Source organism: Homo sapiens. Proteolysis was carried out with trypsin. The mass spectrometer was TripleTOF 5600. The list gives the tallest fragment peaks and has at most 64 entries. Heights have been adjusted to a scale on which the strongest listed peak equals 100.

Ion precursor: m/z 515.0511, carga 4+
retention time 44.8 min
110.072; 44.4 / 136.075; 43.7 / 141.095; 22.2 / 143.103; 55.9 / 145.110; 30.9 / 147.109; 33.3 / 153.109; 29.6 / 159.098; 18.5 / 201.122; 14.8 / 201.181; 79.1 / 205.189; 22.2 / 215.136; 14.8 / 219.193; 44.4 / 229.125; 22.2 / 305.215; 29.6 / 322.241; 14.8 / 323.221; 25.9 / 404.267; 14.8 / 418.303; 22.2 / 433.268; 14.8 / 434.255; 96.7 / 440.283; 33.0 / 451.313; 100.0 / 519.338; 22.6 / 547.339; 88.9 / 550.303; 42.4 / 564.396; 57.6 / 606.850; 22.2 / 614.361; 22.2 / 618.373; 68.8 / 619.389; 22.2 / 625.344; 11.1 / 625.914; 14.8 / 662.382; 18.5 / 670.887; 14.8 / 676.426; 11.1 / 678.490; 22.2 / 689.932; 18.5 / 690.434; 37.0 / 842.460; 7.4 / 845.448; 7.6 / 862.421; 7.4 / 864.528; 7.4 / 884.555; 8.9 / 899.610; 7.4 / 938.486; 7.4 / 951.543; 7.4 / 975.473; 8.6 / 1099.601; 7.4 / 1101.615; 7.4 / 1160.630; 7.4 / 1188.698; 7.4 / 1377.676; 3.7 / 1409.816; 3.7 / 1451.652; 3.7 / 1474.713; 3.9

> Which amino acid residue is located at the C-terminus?
K, that is, lysine.

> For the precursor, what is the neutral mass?
Take the m/z, subtract 1.00728, multiply what remains by 4, and you get 2056.175 Da.

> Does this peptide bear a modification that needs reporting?
Reportable modification: yes; an iTRAQ 8-plex tag on the N-terminus and an iTRAQ 8-plex tag on K12.

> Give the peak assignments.
y1 = 451.313; b1 = 434.255; b2 = 547.339; b3 = 618.373; immonium Y = 136.075; y6^2 = 550.303; tag ion = 305.215; a2 = 519.338; y7^2 = 606.850; y8^2 = 670.887; y6 = 1099.601

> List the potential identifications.
[iTRAQ8plex]-ELAVQIYEEARK[iTRAQ8plex] 99%